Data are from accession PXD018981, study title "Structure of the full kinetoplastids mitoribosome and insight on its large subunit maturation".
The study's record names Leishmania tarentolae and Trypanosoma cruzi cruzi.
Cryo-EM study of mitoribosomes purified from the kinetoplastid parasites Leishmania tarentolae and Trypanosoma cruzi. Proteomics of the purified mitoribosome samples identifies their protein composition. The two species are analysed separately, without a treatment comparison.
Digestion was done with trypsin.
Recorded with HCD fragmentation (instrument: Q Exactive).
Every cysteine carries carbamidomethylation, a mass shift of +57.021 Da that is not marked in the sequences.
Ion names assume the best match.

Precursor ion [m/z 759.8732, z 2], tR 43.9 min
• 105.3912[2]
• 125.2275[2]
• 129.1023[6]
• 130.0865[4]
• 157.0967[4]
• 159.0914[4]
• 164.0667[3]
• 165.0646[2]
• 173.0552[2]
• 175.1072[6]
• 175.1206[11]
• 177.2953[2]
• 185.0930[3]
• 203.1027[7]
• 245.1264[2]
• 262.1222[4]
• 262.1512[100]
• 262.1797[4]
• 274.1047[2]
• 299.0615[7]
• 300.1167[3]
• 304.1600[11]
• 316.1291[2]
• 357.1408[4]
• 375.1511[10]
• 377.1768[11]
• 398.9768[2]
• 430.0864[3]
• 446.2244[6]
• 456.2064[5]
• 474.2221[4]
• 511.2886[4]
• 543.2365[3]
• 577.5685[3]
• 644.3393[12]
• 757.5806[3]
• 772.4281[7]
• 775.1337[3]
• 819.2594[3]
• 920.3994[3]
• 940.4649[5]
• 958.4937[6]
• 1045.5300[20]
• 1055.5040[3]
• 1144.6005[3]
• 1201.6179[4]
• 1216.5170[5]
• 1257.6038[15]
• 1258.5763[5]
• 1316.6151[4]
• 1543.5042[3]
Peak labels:
int(GV-CO) 129.1023
int(GV) 157.0967
int(DG) 173.0552
a2 175.1072
y1 175.1206
b2-H2O 185.0930
b2 203.1027
y2-NH3 245.1264
y2 262.1512
int(TDG) 274.1047
b3-H2O 300.1167
b4-H2O 357.1408
b4 375.1511
y3 377.1768
a5 446.2244
b5-H2O 456.2064
b5 474.2221
b6-H2O 543.2365
y6 644.3393
y7 772.4281
y9 958.4937
y10 1045.5300
y11 1144.6005
y12 1201.6179
b13 1257.6038
Assignment: TTDGVSGEKGPLN(deam)SR - 99%
Formula: C61H103N19O26
Backbone bonds with an ion: 10 of 14
Source protein: Uncharacterized protein (LtaPh_3120300, A0A640KQ07)
Residues: 280-294
Species: Leishmania tarentolae